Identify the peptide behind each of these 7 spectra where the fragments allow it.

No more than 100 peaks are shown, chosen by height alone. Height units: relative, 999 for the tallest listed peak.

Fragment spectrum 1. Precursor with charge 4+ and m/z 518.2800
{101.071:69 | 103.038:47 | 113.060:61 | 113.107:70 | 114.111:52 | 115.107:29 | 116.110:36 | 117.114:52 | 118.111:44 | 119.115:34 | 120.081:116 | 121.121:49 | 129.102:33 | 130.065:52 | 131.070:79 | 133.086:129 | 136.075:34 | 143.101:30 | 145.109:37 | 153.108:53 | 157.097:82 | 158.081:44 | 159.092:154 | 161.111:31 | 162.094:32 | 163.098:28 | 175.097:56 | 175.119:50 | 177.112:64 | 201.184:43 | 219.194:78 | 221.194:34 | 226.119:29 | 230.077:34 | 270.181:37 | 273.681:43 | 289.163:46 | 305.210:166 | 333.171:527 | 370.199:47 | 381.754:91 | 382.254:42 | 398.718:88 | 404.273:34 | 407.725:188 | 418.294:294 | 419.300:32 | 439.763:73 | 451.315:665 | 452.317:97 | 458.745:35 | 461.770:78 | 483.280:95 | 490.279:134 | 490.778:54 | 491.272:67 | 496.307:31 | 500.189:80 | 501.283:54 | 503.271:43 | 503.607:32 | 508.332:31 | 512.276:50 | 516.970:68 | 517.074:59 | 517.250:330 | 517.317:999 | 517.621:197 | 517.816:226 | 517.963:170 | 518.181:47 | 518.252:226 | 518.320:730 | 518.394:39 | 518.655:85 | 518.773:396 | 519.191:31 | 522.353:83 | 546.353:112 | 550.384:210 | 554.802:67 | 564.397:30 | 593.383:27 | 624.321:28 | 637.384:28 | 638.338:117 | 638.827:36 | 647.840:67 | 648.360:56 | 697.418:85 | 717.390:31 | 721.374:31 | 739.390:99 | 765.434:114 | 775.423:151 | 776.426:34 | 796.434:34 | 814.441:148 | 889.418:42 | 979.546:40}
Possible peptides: {"[iTRAQ8plex]-IQNDWQ[Deamidated]GPQM[Oxidation]VK[iTRAQ8plex] via the M+1 peak": "more likely than not", "[iTRAQ8plex]-IQNDWQGPQM[Oxidation]VK[iTRAQ8plex] via the M+2 peak": "less likely"}
The 1 Da shift has two readings: isotope or deamidation.
Source protein: Uncharacterized protein (PTTT1_LOCUS5717, A0A8J9SW73)
Position in protein: 30-41
Marked peaks (top candidate):
- immonium Q, 101.071
- tag reporter, 113.107
- tag reporter, 114.111
- tag reporter, 115.107
- tag reporter, 116.110
- tag reporter, 117.114
- tag reporter, 118.111
- tag reporter, 119.115
- tag reporter, 121.121
- immonium W, 159.092
- whole tag, 305.210
- b1, 418.294
- b1 M+1, 419.300
- y1, 451.315
- y1 M+1, 452.317
- y5^2, 461.770
- y6^2, 490.279
- y6^2 M+1, 490.778
- b2, 546.353
- y2, 550.384
- y7^2, 554.802
- y8^2, 647.840
- y3, 697.418
- b4, 775.423
- b4 M+1, 776.426
- y6, 979.546

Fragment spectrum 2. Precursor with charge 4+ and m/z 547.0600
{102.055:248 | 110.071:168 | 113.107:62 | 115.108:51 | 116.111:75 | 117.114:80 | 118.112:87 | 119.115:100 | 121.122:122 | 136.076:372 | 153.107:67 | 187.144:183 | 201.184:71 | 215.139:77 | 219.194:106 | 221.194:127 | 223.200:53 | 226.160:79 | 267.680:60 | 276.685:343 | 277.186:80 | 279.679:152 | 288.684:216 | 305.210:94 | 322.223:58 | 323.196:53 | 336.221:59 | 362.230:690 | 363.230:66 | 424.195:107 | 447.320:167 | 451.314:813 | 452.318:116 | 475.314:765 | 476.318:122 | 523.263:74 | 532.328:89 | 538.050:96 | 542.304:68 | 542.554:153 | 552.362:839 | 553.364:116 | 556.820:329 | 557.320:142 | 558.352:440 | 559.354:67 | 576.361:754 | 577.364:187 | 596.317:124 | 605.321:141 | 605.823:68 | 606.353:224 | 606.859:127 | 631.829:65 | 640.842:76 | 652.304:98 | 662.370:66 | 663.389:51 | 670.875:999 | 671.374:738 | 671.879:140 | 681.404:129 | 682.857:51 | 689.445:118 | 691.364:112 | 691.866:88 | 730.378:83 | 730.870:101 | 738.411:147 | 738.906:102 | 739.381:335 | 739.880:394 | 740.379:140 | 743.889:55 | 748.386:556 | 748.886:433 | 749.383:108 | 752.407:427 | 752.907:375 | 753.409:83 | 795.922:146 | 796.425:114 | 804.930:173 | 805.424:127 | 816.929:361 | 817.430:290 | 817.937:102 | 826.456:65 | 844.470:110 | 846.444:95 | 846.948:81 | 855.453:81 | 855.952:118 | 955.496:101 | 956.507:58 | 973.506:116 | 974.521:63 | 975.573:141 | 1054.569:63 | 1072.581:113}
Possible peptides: {"[iTRAQ8plex]-GITINTAHVEYETK[iTRAQ8plex] via the M+1 peak": "almost certain"}
Modified residues: an iTRAQ 8-plex tag on the N-terminus and an iTRAQ 8-plex tag on K14
Source protein: Elongation factor Tu, chloroplastic (tufA, A0T0K6)
Position in protein: 60-73
Marked peaks:
- immonium E, 102.055
- immonium H, 110.071
- tag reporter, 113.107
- tag reporter, 115.108
- tag reporter, 116.111
- tag reporter, 117.114
- tag reporter, 118.112
- tag reporter, 119.115
- tag reporter, 121.122
- immonium Y, 136.076
- int IT-CO, 187.144
- int IT, 215.139
- y1^2, 226.160
- y2-H2O^2, 267.680
- y2^2, 276.685
- y2^2 M+1, 277.186
- whole tag, 305.210
- b1, 362.230
- b1 M+1, 363.230
- int NTAH, 424.195
- a2, 447.320
- y1, 451.314
- y1 M+1, 452.318
- b2, 475.314
- b2 M+1, 476.318
- parent-H2O^4, 542.304
- parent-NH3^4, 542.554
- y2, 552.362
- y2 M+1, 553.364
- b8^2, 556.820
- b8^2 M+1, 557.320
- b3-H2O, 558.352
- b3-H2O M+1, 559.354
- b3, 576.361
- b3 M+1, 577.364
- y7-H2O^2, 596.317
- y7^2, 605.321
- y7^2 M+1, 605.823
- b9^2, 606.353
- b9^2 M+1, 606.859
- y8-H2O^2, 631.829
- y8^2, 640.842
- b10-NH3^2, 662.370
- y3-H2O, 663.389
- b10^2, 670.875
- b10^2 M+1, 671.374
- b10^2 M+2, 671.879
- y3, 681.404
- y9-NH3^2, 682.857
- b4, 689.445
- y9^2, 691.364
- y9^2 M+1, 691.866
- y10-H2O^2, 739.381
- y10-NH3^2, 739.880
- y10-NH3^2 M+1, 740.379
- b11-NH3^2, 743.889
- y10^2, 748.386
- y10^2 M+1, 748.886
- y10^2 M+2, 749.383
- b11^2, 752.407
- b11^2 M+1, 752.907
- b11^2 M+2, 753.409
- y11-H2O^2, 795.922
- y11-H2O^2 M+1, 796.425
- y11^2, 804.930
- b12^2, 816.929
- b12^2 M+1, 817.430
- b12^2 M+2, 817.937
- y4-H2O, 826.456
- y4, 844.470
- y12-H2O^2, 846.444
- y12-H2O^2 M+1, 846.948
- y12^2, 855.453
- y12^2 M+1, 855.952
- y5-H2O, 955.496
- y5-H2O M+1, 956.507
- y5, 973.506
- b7, 975.573
- y6-H2O, 1054.569
- y6, 1072.581

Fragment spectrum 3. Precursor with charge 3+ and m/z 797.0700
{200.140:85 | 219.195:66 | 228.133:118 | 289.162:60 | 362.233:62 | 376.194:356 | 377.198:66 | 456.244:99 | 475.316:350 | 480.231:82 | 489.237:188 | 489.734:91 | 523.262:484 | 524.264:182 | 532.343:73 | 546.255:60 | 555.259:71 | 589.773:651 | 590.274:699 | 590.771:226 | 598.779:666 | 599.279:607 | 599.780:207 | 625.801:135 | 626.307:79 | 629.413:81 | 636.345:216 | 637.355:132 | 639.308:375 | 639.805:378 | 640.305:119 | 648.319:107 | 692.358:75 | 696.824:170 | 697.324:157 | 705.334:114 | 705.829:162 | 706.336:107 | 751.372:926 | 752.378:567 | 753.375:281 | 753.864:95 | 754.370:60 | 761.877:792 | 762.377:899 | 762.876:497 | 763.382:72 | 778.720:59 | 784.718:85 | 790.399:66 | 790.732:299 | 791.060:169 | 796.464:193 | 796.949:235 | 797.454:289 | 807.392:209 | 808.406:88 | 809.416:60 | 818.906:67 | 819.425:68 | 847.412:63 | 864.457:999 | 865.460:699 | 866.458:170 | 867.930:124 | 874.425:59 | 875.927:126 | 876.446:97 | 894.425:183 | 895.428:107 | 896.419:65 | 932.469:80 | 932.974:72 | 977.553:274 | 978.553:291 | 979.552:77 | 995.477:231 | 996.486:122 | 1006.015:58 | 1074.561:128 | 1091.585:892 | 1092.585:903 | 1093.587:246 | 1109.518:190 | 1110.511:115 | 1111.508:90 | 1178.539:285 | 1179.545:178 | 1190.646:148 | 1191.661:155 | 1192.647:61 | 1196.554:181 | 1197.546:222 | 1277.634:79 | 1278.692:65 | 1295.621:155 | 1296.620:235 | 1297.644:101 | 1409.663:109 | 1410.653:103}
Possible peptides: {"[iTRAQ8plex]-GIGC[Carbamidomethyl]DSTNSVNLLDLFSNR via the M+3 peak": "almost certain"}
Modified residues: an iTRAQ 8-plex tag on the N-terminus and carbamidomethylation on C4
Source protein: Leucine-rich repeat-containing N-terminal plant-type domain-containing protein (PHATRDRAFT_45679, B7FYI1)
Position in protein: 399-417
Marked peaks:
- y2, 289.162
- b1, 362.233
- y3, 376.194
- y3 M+1, 377.198
- int NLLD, 456.244
- b2, 475.316
- y4, 523.262
- y4 M+1, 524.264
- b3, 532.343
- y5, 636.345
- y6, 751.372
- y6 M+1, 752.378
- y6 M+2, 753.375
- y14^2, 790.399
- b5, 807.392
- y7, 864.457
- y7 M+1, 865.460
- y7 M+2, 866.458
- b6, 894.425
- b6 M+1, 895.428
- b7, 995.477
- b7 M+1, 996.486
- y9-NH3, 1074.561
- y9, 1091.585
- y9 M+1, 1092.585
- y9 M+2, 1093.587
- b8, 1109.518
- b9-H2O, 1178.539
- b9-H2O M+1, 1179.545
- y10, 1190.646
- b9, 1196.554
- b10, 1295.621
- b10 M+1, 1296.620
- b11, 1409.663

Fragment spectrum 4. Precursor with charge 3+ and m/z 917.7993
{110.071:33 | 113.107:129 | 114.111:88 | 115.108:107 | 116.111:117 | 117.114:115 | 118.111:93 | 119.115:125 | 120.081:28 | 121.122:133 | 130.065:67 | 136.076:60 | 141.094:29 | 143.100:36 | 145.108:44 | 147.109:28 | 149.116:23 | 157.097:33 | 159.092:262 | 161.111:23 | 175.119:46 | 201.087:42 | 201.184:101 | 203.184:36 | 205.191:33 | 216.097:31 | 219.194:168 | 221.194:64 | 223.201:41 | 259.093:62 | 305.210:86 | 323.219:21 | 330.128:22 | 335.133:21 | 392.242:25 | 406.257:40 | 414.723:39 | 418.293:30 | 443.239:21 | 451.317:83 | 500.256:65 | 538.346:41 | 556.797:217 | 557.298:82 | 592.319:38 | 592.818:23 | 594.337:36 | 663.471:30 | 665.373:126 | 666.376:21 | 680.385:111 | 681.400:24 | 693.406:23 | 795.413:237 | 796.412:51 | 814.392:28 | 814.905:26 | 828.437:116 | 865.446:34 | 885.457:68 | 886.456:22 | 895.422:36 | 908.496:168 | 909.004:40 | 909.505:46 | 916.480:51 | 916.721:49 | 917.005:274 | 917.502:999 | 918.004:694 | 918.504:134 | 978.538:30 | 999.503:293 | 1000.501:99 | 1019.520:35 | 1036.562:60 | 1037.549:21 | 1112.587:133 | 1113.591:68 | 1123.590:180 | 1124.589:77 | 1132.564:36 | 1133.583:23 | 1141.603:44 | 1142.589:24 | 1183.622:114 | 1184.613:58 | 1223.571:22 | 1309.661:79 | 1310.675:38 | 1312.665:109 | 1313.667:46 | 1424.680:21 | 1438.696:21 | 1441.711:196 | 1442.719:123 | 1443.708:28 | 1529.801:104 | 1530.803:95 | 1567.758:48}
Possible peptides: {"[iTRAQ8plex]-TSTAYGNLAEEWSQIN[Deamidated]K[iTRAQ8plex]GGD via the M+1 peak": "highly likely"}
Modified residues: an iTRAQ 8-plex tag on the N-terminus, deamidation on N16 and an iTRAQ 8-plex tag on K17
Source protein: Uncharacterized protein (PHATR_46710, B5Y3J4)
Position in protein: 629-648
Marked peaks:
- tag reporter, 113.107
- tag reporter, 114.111
- tag reporter, 115.108
- tag reporter, 116.111
- tag reporter, 117.114
- tag reporter, 118.111
- tag reporter, 119.115
- tag reporter, 121.122
- immonium Y, 136.076
- immonium W, 159.092
- int AE, 201.087
- int SQ, 216.097
- int EE, 259.093
- whole tag, 305.210
- int AEE, 330.128
- int YGN, 335.133
- b1, 406.257
- b3, 594.337
- b4, 665.373
- b4 M+1, 666.376
- y4, 680.385
- y5, 795.413
- y5 M+1, 796.412
- b5, 828.437
- b6, 885.457
- b6 M+1, 886.456
- y6, 908.496
- y6 M+1, 909.505
- b7, 999.503
- b7 M+1, 1000.501
- y7-NH3, 1019.520
- y7, 1036.562
- b8, 1112.587
- b8 M+1, 1113.591
- y8, 1123.590
- y8 M+1, 1124.589
- b9, 1183.622
- y9, 1309.661
- y9 M+1, 1310.675
- b10, 1312.665
- b10 M+1, 1313.667
- b11-NH3, 1424.680
- y10, 1438.696
- b11, 1441.711
- b11 M+1, 1442.719
- y11, 1567.758

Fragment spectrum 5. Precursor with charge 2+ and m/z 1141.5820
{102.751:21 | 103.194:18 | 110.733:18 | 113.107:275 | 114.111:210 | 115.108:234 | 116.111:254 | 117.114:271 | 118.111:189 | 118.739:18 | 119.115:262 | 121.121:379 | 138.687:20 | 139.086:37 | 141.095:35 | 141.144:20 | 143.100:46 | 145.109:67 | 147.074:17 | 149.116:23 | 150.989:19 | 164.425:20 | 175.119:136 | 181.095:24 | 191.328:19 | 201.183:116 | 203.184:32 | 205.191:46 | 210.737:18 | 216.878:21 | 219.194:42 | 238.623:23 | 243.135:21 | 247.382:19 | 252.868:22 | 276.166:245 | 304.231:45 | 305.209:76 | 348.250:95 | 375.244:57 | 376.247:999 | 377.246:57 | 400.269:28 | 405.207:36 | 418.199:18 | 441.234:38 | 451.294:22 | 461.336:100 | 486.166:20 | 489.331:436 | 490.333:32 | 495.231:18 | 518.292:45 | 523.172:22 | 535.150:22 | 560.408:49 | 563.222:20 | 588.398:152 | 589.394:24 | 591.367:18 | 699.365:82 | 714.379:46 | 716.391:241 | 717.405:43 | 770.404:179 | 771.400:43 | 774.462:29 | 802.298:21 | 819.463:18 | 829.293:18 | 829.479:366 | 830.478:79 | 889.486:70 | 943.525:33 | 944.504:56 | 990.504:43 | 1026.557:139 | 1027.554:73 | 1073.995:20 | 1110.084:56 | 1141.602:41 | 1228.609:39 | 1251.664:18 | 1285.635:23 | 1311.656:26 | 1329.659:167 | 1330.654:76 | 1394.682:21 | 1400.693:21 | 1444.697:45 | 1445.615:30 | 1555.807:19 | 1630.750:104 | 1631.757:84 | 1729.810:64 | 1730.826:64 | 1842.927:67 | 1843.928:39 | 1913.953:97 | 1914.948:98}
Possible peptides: {"[iTRAQ8plex]-AIVGEDTSNM[Oxidation]N[Deamidated]LPTLETR": "more likely than not", "[iTRAQ8plex]-AIVGEDTSNM[Oxidation]NLPTLETR via the M+1 peak": "less likely"}
The 1 Da shift has two readings: isotope or deamidation.
Source protein: Carbamoyl phosphate synthase arginine-specific large chain (PHATRDRAFT_24195, B7GEG8)
Position in protein: 1235-1252
Marked peaks (top candidate):
- tag reporter, 113.107
- tag reporter, 114.111
- tag reporter, 115.108
- tag reporter, 116.111
- tag reporter, 117.114
- tag reporter, 118.111
- tag reporter, 119.115
- tag reporter, 121.121
- y1, 175.119
- int LE, 243.135
- y2, 276.166
- whole tag, 305.209
- a1, 348.250
- b1, 376.247
- y3, 405.207
- int PTLE, 441.234
- a2, 461.336
- b2, 489.331
- b2 M+1, 490.333
- y4, 518.292
- a3, 560.408
- b3, 588.398
- y6-NH3, 699.365
- y6, 716.391
- b5, 774.462
- y7, 829.479
- y7 M+1, 830.478
- b6, 889.486
- y8, 944.504
- y11-CH4SO, 1228.609
- y12-CH4SO, 1329.659
- y12-CH4SO M+1, 1330.654
- y15-CH4SO, 1630.750
- y15-CH4SO M+1, 1631.757
- y16-CH4SO, 1729.810
- y16-CH4SO M+1, 1730.826

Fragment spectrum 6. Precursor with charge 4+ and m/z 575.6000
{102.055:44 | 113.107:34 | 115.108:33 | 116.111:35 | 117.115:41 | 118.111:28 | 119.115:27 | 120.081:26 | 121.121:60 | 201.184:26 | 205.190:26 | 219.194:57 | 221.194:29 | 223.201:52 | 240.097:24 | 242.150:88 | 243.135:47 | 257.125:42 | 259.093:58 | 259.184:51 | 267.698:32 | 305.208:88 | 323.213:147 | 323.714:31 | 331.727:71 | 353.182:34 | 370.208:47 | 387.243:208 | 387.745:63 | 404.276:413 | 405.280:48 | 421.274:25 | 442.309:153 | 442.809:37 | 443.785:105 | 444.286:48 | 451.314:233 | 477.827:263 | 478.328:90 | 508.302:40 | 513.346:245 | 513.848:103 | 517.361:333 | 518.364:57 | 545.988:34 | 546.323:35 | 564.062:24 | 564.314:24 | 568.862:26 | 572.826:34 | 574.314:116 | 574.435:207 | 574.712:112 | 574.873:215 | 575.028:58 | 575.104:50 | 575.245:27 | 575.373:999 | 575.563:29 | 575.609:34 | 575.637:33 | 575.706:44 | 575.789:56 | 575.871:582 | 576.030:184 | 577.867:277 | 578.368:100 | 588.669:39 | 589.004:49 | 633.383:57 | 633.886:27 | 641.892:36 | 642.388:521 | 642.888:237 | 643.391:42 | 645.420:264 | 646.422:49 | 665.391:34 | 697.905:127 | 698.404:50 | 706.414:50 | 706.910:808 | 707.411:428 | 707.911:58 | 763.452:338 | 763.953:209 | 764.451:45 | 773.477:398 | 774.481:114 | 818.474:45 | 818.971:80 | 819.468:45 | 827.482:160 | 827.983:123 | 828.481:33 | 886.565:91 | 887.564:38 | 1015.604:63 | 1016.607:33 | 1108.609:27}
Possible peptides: {"[iTRAQ8plex]-VLQQLEEEAAK[iTRAQ8plex]K[iTRAQ8plex] via the M+1 peak": "almost certain"}
Modified residues: an iTRAQ 8-plex tag on the N-terminus, an iTRAQ 8-plex tag on K11 and an iTRAQ 8-plex tag on K12
Source protein: Peptidase M24 domain-containing protein (PTTT1_LOCUS14708, A0A8J9S3K0)
Position in protein: 265-276
Marked peaks:
- immonium E, 102.055
- tag reporter, 113.107
- tag reporter, 115.108
- tag reporter, 116.111
- tag reporter, 117.115
- tag reporter, 118.111
- tag reporter, 119.115
- tag reporter, 121.121
- int LQ, 242.150
- int QQ, 257.125
- int EE, 259.093
- whole tag, 305.208
- int LQQ, 370.208
- b1, 404.276
- b1 M+1, 405.280
- y2^2, 442.309
- y2^2 M+1, 442.809
- y1, 451.314
- y3^2, 477.827
- y3^2 M+1, 478.328
- y4^2, 513.346
- y4^2 M+1, 513.848
- b2, 517.361
- b2 M+1, 518.364
- y5-H2O^2, 568.862
- y5^2, 577.867
- y5^2 M+1, 578.368
- y6-H2O^2, 633.383
- y6-H2O^2 M+1, 633.886
- y6^2, 642.388
- y6^2 M+1, 642.888
- y6^2 M+2, 643.391
- b3, 645.420
- b3 M+1, 646.422
- y7-H2O^2, 697.905
- y7-H2O^2 M+1, 698.404
- y7^2, 706.910
- y7^2 M+1, 707.411
- y7^2 M+2, 707.911
- y8^2, 763.452
- y8^2 M+1, 763.953
- y8^2 M+2, 764.451
- b4, 773.477
- b4 M+1, 774.481
- y9-H2O^2, 818.474
- y9-NH3^2, 818.971
- y9-NH3^2 M+1, 819.468
- y9^2, 827.482
- y9^2 M+1, 827.983
- y9^2 M+2, 828.481
- b5, 886.565
- b5 M+1, 887.564
- b6, 1015.604
- b6 M+1, 1016.607

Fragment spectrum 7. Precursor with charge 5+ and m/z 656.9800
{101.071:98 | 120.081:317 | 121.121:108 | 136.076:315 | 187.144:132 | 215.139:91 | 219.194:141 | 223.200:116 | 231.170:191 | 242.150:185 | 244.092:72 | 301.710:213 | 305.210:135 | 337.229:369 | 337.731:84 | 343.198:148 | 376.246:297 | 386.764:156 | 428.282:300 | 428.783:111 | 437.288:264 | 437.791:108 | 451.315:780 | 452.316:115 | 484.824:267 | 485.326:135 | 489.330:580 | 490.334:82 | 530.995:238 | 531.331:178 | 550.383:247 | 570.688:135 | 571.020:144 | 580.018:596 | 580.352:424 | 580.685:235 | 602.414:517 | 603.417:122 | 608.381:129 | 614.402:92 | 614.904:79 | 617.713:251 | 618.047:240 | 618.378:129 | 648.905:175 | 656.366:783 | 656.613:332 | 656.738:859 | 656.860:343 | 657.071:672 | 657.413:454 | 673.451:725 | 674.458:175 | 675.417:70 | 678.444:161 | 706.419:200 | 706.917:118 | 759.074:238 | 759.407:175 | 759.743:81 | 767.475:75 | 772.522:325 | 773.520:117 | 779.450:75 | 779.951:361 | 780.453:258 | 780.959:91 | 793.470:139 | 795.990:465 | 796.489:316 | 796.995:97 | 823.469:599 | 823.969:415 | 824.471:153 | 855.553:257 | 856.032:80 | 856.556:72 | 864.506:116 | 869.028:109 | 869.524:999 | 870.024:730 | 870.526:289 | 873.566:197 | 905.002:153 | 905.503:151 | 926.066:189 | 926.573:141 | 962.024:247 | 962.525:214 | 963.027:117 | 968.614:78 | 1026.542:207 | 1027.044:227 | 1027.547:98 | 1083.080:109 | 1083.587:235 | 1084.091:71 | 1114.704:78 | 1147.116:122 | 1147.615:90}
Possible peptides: {"[iTRAQ8plex]-AILAVTIQLENYSFDK[iTRAQ8plex]ADQVK[iTRAQ8plex] via the M+2 peak": "almost certain"}
Modified residues: an iTRAQ 8-plex tag on the N-terminus, an iTRAQ 8-plex tag on K16 and an iTRAQ 8-plex tag on K21
Source protein: Large ribosomal subunit protein uL10-like insertion domain-containing protein (PTTT1_LOCUS16988, A0A8J9X1H6)
Position in protein: 247-267
Marked peaks:
- immonium Q, 101.071
- tag reporter, 121.121
- immonium Y, 136.076
- int TI-CO, 187.144
- int TI, 215.139
- int IQ, 242.150
- int EN, 244.092
- whole tag, 305.210
- int TIQ, 343.198
- b1, 376.246
- y1, 451.315
- y1 M+1, 452.316
- b2, 489.330
- b2 M+1, 490.334
- y2, 550.383
- b3, 602.414
- b3 M+1, 603.417
- y6^2, 648.905
- b4, 673.451
- b4 M+1, 674.458
- y3, 678.444
- y7^2, 706.419
- y7^2 M+1, 706.917
- b5, 772.522
- b5 M+1, 773.520
- y8^2, 779.951
- y8^2 M+1, 780.453
- y8^2 M+2, 780.959
- y4, 793.470
- y9^2, 823.469
- y9^2 M+1, 823.969
- y9^2 M+2, 824.471
- b6-H2O, 855.553
- b6-H2O M+1, 856.556
- y5, 864.506
- b6, 873.566
- y10^2, 905.002
- y10^2 M+1, 905.503
- y11^2, 962.024
- y11^2 M+1, 962.525
- y11^2 M+2, 963.027
- y12^2, 1026.542
- y12^2 M+1, 1027.044
- y12^2 M+2, 1027.547
- y13^2, 1083.080
- y13^2 M+1, 1083.587
- y13^2 M+2, 1084.091
- b8, 1114.704
- y14^2, 1147.116
- y14^2 M+1, 1147.615

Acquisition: Source species: Phaeodactylum tricornutum. Enzyme used for proteolysis: trypsin. Spectra from LTQ Orbitrap Velos.